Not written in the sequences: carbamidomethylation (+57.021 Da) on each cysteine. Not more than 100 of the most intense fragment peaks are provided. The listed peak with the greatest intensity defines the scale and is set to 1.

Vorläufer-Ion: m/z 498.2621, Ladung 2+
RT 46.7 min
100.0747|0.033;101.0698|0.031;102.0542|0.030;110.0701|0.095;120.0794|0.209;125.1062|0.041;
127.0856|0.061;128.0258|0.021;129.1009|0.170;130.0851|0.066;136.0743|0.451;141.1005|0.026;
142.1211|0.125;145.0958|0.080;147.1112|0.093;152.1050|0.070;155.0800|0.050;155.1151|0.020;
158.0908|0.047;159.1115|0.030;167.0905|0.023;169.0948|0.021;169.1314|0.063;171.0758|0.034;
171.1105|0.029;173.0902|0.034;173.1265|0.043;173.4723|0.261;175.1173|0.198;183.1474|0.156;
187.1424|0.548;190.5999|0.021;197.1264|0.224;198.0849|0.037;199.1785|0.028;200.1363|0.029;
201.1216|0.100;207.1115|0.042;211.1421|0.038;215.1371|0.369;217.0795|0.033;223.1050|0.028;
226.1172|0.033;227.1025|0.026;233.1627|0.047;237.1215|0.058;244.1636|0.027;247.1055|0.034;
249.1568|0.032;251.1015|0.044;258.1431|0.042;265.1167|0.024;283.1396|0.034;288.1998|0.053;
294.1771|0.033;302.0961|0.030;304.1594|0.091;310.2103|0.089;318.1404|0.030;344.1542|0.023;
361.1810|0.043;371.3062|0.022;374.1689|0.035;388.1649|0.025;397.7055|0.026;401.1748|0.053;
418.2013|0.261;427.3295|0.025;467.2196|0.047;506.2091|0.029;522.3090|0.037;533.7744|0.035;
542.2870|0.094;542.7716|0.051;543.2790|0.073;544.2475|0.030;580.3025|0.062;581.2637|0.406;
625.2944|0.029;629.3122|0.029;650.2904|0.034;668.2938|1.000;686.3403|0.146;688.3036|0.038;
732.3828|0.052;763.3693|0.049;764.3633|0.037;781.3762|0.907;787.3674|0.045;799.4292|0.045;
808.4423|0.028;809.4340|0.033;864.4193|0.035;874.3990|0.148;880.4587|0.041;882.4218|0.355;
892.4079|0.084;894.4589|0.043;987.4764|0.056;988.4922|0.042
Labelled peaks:
y_1 +R	175.1173
y_2 +E	304.1594
y_3 +G	361.1810
y_4 +G	418.2013
y_5 +Y	581.2637
y_6 +S	668.2938
y_7 +L	781.3762
y_8 +T	882.4218
b_2 +LT	215.1371
y_1-NH3	158.0908
y_3-NH3	344.1542
y_4-NH3	401.1748
y_6-H2O	650.2904
y_7-H2O	763.3693
y_8-H2O	864.4193
b_2-H2O	197.1264
b_3-H2O	310.2103
a_2	187.1424
internal LS-CO	173.1265
internal LS	201.1216
internal SY-CO	223.1050
internal SY	251.1015
imm E	102.0542
imm Y	136.0743
Rank 1: LTLSYGGER - 99%
PTMs: none
Chemical formula: C43H70N12O15
Precursor mass error: +1.3 ppm
Share of listed intensity explained: 57%
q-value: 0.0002
Neutral mass: 994.510 Da
Order not fixed by the main ion series: none

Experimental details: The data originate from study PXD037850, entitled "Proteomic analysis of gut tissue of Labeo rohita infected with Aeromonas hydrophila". Sample species: Labeo rohita. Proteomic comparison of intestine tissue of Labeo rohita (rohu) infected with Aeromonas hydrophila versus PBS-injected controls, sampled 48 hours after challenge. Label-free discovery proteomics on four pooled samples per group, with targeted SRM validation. Sample conditions: material: intestine tissue; treatment: vehicle (PBS injection); time: 48 hours post infection. Protein cleavage by trypsin. Mass spectrometer Orbitrap Fusion, fragmentation HCD.